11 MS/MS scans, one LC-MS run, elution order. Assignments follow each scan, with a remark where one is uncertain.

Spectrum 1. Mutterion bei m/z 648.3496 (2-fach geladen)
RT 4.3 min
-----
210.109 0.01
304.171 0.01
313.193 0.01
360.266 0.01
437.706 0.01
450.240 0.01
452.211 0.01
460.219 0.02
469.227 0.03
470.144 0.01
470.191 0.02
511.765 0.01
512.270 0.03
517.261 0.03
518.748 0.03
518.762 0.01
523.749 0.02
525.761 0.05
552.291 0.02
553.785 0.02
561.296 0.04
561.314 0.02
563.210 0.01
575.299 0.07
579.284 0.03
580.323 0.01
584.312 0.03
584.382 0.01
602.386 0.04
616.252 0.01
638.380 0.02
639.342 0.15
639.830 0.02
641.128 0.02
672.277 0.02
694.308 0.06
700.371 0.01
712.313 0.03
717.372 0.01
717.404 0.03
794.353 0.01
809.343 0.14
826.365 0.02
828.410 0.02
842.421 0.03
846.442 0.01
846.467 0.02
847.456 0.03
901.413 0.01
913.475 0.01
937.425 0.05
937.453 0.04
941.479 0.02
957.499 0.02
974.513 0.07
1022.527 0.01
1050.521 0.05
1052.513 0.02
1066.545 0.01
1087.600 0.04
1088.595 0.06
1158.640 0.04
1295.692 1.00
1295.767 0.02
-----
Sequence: HALQEDDKLVK
P(correct): 99%
Molecular formula: C56H94N16O19
Precursor mass error: -2.7 ppm
Explained intensity: 72%
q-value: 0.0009
Protein's organism: Mus musculus
Annotated peaks: 450.240 (b_4+), 460.219 (b_8-H2O++), 469.227 (b_8++), 517.261 (b_9-NH3++), 525.761 (b_9++), 575.299 (b_10++), 579.284 (b_5+), 584.382 (y_5-H2O+), 602.386 (y_5+), 639.342 (p-H2O++), 639.830 (p-NH3++), 694.308 (b_6+), 717.404 (y_6+), 809.343 (b_7+), 846.467 (y_7+), 937.425 (b_8+), 957.499 (y_8-NH3+), 974.513 (y_8+), 1022.527 (a_9+), 1050.521 (b_9+), 1087.600 (y_9+), 1158.640 (y_10+), 1295.692 (p+)

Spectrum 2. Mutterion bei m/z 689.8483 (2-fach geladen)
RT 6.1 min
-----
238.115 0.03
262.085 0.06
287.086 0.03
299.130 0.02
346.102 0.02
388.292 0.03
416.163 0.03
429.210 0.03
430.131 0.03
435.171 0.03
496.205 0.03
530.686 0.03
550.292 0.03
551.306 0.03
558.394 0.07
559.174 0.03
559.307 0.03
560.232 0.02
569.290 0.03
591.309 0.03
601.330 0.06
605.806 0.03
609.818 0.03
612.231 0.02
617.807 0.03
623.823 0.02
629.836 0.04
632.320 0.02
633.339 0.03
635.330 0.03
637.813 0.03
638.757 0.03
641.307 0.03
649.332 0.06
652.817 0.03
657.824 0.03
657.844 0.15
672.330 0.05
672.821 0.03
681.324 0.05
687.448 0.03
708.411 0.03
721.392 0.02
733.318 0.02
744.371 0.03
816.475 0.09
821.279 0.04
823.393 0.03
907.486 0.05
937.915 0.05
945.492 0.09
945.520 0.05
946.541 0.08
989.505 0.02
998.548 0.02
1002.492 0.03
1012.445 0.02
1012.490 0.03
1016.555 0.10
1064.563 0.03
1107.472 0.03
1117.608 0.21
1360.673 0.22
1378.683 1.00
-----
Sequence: NM(+15.99)TAEEEGLLKK
P(correct): 99%
Molecular formula: C57H99N15O22S
Precursor mass error: +0.8 ppm
Explained intensity: 53%
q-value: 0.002
Protein's organism: Mus musculus
Annotated peaks: 262.085 (b_2+), 346.102 (b_3-NH3+), 388.292 (y_3+), 416.163 (b_4-H2O+), 550.292 (y_10-H2O++), 558.394 (y_5+), 559.307 (y_10++), 623.823 (y_11-H2O++), 657.844 (p-CH4SO++), 681.324 (p-NH3++), 687.448 (y_6+), 816.475 (y_7+), 945.520 (y_8+), 998.548 (y_9-H2O+), 1016.555 (y_9+), 1117.608 (y_10+), 1378.683 (p+)

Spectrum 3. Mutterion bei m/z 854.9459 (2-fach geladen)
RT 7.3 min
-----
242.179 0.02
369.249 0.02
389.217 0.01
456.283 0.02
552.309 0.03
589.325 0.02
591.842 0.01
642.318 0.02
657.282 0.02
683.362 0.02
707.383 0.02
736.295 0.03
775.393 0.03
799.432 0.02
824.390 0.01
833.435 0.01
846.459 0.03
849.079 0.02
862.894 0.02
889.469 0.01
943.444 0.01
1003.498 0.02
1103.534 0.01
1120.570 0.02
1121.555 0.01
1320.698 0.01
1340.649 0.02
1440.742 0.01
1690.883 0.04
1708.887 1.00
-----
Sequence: (+57.02)-VIVSNHNLADTVQNK
P(correct): 40%
Not ruled out: none of these, 60%
Annotated peaks: 369.249 (b_3+), 389.217 (y_3+), 456.283 (b_4+), 552.309 (b_5-H2O+), 589.325 (y_5+), 707.383 (b_6+), 775.393 (y_7+), 1103.534 (b_10-NH3+), 1120.570 (b_10+), 1121.555 (y_10-H2O+), 1320.698 (b_12+), 1340.649 (y_12+), 1708.887 (p+)

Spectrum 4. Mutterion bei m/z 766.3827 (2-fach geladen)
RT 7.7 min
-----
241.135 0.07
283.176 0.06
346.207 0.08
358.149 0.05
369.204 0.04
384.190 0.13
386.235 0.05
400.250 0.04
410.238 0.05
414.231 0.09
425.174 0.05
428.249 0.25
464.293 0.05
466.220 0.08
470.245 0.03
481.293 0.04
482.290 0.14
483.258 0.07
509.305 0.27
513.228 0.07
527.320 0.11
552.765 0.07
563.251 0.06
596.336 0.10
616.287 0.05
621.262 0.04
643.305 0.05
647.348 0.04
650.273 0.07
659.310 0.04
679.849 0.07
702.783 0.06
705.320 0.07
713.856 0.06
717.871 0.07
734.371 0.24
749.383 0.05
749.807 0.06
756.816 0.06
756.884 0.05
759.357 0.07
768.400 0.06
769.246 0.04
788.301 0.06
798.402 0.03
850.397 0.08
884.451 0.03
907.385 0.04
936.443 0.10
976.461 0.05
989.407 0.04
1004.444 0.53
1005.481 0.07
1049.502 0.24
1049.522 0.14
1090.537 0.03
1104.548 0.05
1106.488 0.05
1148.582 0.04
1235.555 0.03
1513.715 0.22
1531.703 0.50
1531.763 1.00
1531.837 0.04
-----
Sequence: PAQSVLSDGISQSSR
P(correct): 60%
Not ruled out: none of these, 40%
Annotated peaks: 384.190 (b_4+), 483.258 (b_5+), 596.336 (b_6+), 717.871 (y_14++), 734.371 (y_7+), 798.402 (b_8+), 936.443 (y_9+), 1049.522 (y_10+), 1148.582 (y_11+)

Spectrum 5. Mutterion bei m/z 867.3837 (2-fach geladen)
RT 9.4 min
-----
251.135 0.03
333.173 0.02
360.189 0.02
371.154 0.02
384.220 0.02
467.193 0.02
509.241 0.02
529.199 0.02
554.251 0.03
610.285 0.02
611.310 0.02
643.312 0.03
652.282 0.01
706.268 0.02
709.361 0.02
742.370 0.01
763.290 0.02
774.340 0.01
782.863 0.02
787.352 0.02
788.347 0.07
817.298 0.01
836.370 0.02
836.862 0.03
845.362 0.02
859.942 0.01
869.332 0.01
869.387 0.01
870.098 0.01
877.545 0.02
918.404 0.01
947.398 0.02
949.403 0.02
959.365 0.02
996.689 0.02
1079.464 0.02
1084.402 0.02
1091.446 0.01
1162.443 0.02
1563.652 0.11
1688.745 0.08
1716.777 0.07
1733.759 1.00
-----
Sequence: (+57.02)-LPNGDTYEGSYEFGK
P(correct): 40%
Not ruled out: none of these, 60%
Annotated peaks: 554.251 (b_5+), 643.312 (y_5+), 787.352 (y_7+), 947.398 (b_8+), 1079.464 (y_9+), 1091.446 (b_10+), 1563.652 (y_14+)

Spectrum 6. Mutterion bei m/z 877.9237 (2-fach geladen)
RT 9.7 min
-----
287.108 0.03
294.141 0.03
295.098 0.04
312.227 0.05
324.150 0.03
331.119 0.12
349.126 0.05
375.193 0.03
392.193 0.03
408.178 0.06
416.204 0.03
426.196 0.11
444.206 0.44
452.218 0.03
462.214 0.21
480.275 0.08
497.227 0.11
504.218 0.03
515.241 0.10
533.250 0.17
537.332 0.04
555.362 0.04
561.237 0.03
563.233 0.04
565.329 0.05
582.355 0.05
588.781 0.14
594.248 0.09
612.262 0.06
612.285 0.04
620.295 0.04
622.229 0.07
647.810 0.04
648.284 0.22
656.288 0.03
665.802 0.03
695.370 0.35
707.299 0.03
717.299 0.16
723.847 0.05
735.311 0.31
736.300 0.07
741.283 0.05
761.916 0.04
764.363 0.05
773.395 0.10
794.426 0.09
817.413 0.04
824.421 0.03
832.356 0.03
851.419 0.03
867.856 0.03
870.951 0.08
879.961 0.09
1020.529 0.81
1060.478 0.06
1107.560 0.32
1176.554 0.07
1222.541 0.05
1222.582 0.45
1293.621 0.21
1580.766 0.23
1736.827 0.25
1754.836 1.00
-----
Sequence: not identified

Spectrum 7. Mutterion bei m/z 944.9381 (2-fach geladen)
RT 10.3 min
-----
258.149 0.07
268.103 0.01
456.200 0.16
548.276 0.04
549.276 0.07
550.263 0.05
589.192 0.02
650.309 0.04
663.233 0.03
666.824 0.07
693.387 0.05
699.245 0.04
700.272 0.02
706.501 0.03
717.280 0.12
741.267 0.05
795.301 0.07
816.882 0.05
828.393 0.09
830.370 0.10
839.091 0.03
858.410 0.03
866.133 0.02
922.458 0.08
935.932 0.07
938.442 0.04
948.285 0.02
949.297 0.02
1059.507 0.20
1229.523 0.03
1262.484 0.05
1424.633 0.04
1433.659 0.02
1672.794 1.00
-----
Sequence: SEPAATC(+57.02)IN(+0.98)GPEIC(+57.02)LQK
P(correct): 80%
Not ruled out: SEPAATC(+57.02)INGPEIC(+57.02)LQ(+0.98)K, 5%; none of these, 15%
The fragments leave the site open.
Protein's organism: Mus musculus
Annotated peaks under the best match: 258.149 (y_2-NH3+), 456.200 (b_5+), 548.276 (y_4+), 666.824 (y_11++), 717.280 (b_7+), 828.393 (y_15-NH3++), 830.370 (b_8+), 935.932 (p-H2O++), 1059.507 (y_9+), 1433.659 (y_12+), 1672.794 (y_15+)

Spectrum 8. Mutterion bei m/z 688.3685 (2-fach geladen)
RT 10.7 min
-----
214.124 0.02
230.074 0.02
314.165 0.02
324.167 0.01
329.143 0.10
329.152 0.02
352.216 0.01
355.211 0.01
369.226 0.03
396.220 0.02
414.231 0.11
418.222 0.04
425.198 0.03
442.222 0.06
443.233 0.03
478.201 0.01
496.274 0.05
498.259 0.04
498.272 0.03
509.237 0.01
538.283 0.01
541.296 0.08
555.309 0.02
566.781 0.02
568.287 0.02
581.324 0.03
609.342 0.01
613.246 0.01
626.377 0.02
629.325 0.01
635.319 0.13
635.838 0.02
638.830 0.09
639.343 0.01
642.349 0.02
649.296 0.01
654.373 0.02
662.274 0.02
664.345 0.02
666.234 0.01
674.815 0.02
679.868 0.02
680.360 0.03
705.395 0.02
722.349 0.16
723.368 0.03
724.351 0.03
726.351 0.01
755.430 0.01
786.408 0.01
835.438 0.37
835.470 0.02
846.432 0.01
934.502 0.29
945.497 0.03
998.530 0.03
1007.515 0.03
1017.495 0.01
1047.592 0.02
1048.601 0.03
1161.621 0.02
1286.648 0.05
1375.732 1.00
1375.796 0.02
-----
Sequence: VDNIVISHEPPR
P(correct): 99%
Molecular formula: C60H98N18O19
Precursor mass error: -2.3 ppm
Explained intensity: 75%
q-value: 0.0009
Protein's organism: Mus musculus
Annotated peaks: 230.074 (int. DN), 329.143 (b_3+), 369.226 (y_3+), 414.231 (a_4+), 418.222 (y_7++), 425.198 (b_4-NH3+), 442.222 (b_4+), 498.272 (y_4+), 541.296 (b_5+), 581.324 (y_10++), 635.319 (y_5+), 638.830 (y_11++), 654.373 (b_6+), 679.868 (p-NH3++), 722.349 (y_6+), 835.438 (y_7+), 934.502 (y_8+), 1007.515 (b_9+), 1047.592 (y_9+), 1161.621 (y_10+), 1375.732 (p+)

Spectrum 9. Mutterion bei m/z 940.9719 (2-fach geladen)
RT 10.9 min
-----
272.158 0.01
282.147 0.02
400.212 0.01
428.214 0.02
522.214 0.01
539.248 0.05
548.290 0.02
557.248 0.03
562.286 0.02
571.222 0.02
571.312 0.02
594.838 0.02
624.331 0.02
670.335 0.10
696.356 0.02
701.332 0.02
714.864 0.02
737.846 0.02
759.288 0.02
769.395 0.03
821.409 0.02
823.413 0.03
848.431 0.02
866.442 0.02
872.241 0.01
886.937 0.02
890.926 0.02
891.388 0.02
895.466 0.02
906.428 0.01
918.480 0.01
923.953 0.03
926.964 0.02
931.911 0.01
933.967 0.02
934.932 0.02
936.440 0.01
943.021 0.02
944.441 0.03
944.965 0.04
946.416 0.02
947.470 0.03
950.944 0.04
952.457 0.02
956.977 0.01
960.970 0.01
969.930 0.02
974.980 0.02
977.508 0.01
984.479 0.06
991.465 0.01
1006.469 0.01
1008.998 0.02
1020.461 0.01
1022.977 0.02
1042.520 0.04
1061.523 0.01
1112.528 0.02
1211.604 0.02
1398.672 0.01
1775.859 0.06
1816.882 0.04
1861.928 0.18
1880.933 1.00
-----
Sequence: (+57.02)-ELQELVQYPVEHPDK
P(correct): 30%
Not ruled out: none of these, 70%
Annotated peaks: 272.158 (a_2+), 282.147 (b_2-H2O+), 400.212 (a_3+), 428.214 (b_3+), 539.248 (b_4-H2O+), 557.248 (b_4+), 670.335 (b_5+), 769.395 (b_6+), 821.409 (y_7+), 984.479 (y_8+), 1042.520 (b_8-H2O+), 1112.528 (y_9+), 1211.604 (y_10+), 1880.933 (p+)

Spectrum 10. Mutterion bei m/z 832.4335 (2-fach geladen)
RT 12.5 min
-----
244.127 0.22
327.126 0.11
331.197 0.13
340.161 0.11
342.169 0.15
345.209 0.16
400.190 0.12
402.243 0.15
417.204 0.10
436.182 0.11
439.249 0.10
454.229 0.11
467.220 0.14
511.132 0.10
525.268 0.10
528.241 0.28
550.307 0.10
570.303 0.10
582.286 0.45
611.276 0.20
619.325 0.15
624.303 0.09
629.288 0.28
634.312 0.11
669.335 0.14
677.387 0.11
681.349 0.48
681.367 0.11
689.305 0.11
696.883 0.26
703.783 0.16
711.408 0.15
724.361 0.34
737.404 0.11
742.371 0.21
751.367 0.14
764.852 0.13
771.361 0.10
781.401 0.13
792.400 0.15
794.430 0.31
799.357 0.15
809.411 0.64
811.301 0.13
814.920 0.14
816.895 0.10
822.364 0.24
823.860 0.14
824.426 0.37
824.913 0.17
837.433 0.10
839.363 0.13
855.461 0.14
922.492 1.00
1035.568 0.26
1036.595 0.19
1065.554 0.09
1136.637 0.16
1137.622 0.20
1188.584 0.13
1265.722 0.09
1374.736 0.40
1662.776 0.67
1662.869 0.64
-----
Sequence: (+57.02)-DVQQTILQVGQYSK
P(correct): 45%
Not ruled out: D(+57.02)VQQTILQVGQYSK, 20%; none of these, 35%
The fragments leave the site open.
Annotated peaks under the best match: 244.127 (a_2+), 400.190 (b_3+), 436.182 (int. GQYS), 525.268 (y_4+), 528.241 (b_4+), 582.286 (y_5+), 611.276 (b_5-H2O+), 629.288 (b_5+), 681.349 (y_6+), 696.883 (y_12++), 724.361 (b_6-H2O+), 737.404 (y_13-H2O++), 742.371 (b_6+), 792.400 (y_7-NH3+), 809.411 (y_7+), 837.433 (b_7-H2O+), 855.461 (b_7+), 922.492 (y_8+), 1035.568 (y_9+), 1065.554 (b_9-NH3+), 1136.637 (y_10+), 1374.736 (y_12-H2O+)

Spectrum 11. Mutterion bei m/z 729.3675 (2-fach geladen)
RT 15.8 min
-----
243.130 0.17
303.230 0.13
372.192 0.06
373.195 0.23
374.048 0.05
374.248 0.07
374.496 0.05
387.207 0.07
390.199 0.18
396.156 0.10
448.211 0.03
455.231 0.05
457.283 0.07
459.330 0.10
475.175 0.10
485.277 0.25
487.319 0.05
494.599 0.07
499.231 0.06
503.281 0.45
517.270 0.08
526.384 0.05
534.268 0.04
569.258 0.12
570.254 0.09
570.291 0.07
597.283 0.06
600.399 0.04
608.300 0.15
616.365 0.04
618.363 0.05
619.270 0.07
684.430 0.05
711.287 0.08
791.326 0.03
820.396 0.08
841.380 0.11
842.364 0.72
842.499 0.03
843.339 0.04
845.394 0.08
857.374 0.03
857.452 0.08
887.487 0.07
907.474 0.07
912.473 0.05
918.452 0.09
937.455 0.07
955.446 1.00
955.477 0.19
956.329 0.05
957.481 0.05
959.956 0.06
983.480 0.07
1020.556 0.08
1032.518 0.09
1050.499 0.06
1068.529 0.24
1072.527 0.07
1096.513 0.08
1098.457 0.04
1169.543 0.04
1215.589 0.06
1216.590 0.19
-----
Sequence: ELFLLIC(+57.02)N(+0.98)SGYK
P(correct): 70%
Not ruled out: none of these, 30%
Annotated peaks: 243.130 (b_2+), 372.192 (b_3-H2O+), 390.199 (b_3+), 485.277 (b_4-H2O+), 503.281 (b_4+), 569.258 (y_5+), 608.300 (y_10++), 616.365 (b_5+), 842.364 (y_7+), 955.446 (y_8+), 1068.529 (y_9+), 1215.589 (y_10+)

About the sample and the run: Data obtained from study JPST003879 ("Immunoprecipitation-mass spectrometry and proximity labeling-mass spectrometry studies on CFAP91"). Origin (species): Mus musculus. The study asks which proteins interact with or lie close to the radial spoke 3 protein CFAP91 in mouse testis and sperm. Testis lysates from wild-type mice and from Cfap91 knockout mice rescued with a CFAP91-BioID2-3xFLAG transgene were immunoprecipitated with anti-FLAG. Sperm from the same genotypes were biotin-labelled and streptavidin pull-downs were analysed by LC-MS/MS. Experimental condition: method: nanoLC-MS/MS, timsTOF Pro. Digested with trypsin.